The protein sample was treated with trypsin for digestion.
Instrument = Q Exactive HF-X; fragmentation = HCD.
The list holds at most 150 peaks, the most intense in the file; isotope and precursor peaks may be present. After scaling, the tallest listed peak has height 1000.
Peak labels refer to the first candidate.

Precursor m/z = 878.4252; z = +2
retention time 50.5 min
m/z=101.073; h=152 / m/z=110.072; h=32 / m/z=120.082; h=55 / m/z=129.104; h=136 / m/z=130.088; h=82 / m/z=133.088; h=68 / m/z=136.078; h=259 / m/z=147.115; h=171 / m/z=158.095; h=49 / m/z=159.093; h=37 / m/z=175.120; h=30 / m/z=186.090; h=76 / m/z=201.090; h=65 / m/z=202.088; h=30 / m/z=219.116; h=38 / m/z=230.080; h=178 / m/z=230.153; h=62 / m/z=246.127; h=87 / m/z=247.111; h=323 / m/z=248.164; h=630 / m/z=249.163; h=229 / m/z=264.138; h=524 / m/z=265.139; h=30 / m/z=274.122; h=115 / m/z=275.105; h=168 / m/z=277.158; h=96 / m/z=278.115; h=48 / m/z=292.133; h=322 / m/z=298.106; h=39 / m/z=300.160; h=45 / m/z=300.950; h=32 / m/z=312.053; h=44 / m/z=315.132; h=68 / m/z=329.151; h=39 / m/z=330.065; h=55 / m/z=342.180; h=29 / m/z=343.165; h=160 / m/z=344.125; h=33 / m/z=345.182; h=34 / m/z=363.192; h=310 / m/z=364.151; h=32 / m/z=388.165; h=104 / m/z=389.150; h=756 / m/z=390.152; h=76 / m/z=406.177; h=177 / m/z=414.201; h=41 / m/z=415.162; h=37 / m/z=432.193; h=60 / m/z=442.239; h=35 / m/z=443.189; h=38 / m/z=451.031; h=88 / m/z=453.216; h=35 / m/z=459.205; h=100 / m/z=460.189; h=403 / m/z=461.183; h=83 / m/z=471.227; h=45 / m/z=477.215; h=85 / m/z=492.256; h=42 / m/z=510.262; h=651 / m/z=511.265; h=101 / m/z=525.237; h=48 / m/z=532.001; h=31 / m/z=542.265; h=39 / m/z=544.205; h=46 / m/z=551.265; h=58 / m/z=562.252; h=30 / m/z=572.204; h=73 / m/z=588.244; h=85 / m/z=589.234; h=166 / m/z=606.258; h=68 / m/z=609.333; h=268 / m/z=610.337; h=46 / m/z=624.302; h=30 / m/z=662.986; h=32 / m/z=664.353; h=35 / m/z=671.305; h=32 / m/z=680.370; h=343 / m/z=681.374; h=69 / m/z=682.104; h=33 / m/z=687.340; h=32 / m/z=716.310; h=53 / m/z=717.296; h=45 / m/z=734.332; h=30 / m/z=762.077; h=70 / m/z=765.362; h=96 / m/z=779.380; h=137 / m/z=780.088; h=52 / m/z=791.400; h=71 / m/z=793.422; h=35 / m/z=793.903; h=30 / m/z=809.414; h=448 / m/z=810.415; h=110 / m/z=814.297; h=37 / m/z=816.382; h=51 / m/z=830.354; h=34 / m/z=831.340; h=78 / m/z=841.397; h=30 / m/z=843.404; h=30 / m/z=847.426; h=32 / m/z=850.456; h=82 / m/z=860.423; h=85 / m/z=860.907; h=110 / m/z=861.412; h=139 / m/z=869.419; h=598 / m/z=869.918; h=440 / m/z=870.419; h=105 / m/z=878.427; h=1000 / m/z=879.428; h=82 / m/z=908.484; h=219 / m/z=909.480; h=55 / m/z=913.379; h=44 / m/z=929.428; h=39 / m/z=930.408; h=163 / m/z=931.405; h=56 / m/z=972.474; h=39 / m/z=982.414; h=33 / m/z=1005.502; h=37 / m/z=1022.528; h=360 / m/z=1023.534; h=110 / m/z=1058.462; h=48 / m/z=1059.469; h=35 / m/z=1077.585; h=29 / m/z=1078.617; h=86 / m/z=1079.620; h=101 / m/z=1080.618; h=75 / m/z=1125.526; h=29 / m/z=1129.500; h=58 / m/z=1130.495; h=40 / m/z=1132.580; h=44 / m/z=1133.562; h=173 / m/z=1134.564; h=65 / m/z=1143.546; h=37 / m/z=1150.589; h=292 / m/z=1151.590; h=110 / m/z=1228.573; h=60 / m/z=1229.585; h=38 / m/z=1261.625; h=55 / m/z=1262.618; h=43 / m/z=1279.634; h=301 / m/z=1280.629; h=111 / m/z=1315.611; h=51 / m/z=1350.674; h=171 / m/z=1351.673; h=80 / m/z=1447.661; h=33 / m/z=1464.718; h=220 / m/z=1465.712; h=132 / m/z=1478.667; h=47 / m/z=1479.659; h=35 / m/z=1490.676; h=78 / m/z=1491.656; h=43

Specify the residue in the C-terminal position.
Lysine, written K.

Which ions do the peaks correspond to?
101.073 (a1) | 120.082 (imm F) | 129.104 (y1-18) | 130.088 (y1-17) | 136.078 (imm Y) | 147.115 (y1) | 158.095 (internal NA-28) | 186.090 (internal NA) | 201.090 (internal AE) | 230.153 (y2-18) | 248.164 (y2) | 264.138 (a2) | 265.139 (a2 iso1) | 274.122 (b2-18) | 275.105 (b2-17) | 278.115 (internal YN) | 292.133 (b2) | 300.160 (internal VEA) | 315.132 (internal NAE) | 329.151 (internal AEQ) | 342.180 (internal QNV) | 343.165 (internal NVE) | 345.182 (y3-18) | 363.192 (y3) | 388.165 (b3-18) | 389.150 (b3-17) | 390.152 (b3-17 iso1) | 406.177 (b3) | 414.201 (internal NVEA) | 459.205 (b4-18) | 460.189 (b4-17) | 471.227 (internal EQNV) | 477.215 (b4) | 492.256 (y4-18) | 510.262 (y4) | 511.265 (y4 iso1) | 588.244 (b5-18) | 589.234 (b5-17) | 606.258 (b5) | 609.333 (y5) | 610.337 (y5 iso1) | 680.370 (y6) | 681.374 (y6 iso1) | 716.310 (b6-18) | 717.296 (b6-17) | 791.400 (y7-18) | 809.414 (y7) | 810.415 (y7 iso1) | 830.354 (b7-18) | 831.340 (b7-17) | 869.419 (precursor-18^2+) | 869.918 (precursor-18^2+ iso1) | 870.419 (precursor-18^2+ iso2) | 878.427 (precursor^2+) | 908.484 (y8) | 909.480 (y8 iso1) | 929.428 (b8-18) | 930.408 (b8-17) | 931.405 (b8-17 iso1) | 1005.502 (y9-17) | 1022.528 (y9) | 1023.534 (y9 iso1) | 1058.462 (b9-18) | 1059.469 (b9-18 iso1) | 1129.500 (b10-18) | 1130.495 (b10-18 iso1) | 1132.580 (y10-18) | 1133.562 (y10-17) | 1134.564 (y10-17 iso1) | 1150.589 (y10) | 1151.590 (y10 iso1) | 1228.573 (b11-18) | 1229.585 (b11-18 iso1) | 1261.625 (y11-18) | 1279.634 (y11) | 1280.629 (y11 iso1) | 1350.674 (y12) | 1351.673 (y12 iso1) | 1464.718 (y13) | 1465.712 (y13 iso1) | 1490.676 (b13-18) | 1491.656 (b13-17)

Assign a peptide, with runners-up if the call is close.
QYNAEQNVEAVFDTK (high, 99%)

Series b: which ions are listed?
b2, b3, b4 and b5.

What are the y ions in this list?
y1, y2, y3, y4, y5, y6, y7, y8, y9, y10, y11, y12 and y13.